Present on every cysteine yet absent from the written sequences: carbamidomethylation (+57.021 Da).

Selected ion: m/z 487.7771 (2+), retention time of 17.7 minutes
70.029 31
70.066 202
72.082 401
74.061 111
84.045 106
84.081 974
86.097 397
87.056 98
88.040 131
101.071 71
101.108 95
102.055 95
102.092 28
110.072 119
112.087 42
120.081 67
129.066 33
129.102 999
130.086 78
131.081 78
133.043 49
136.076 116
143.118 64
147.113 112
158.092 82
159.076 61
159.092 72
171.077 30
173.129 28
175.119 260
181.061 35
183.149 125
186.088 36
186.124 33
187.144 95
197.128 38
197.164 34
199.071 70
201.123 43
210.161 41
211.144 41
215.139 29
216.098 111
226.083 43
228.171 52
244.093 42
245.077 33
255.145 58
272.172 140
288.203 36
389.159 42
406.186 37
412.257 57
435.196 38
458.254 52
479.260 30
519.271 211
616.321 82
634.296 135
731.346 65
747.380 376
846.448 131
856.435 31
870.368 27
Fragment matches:
72.082  imm V
84.081  imm K-NH3
86.097  imm L/I
88.040  imm D
101.108  a1
112.087  imm R-NH3
133.043  imm C(cam)
158.092  y1-NH3
175.119  y1
210.161  b2-H2O
211.144  b2-NH3
228.171  b2
389.159  y3-NH3
406.186  y3
479.260  parent-NH3^2
519.271  y4
634.296  y5
747.380  y6
846.448  y7
Shortlist:
1) KVLDICAR, confident, 99%
Modifications: only the fixed ones
Elemental formula: C41H75N13O12S
Calculated mass: 973.5379 Da
Cleavages seen: 6 of 7
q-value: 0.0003
Measured neutral mass: 973.540 Da
Order not shown by the fragments: C6-A7

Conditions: Protein cleavage by trypsin. Tandem mass spectra were obtained on Q Exactive HF by means of HCD fragmentation.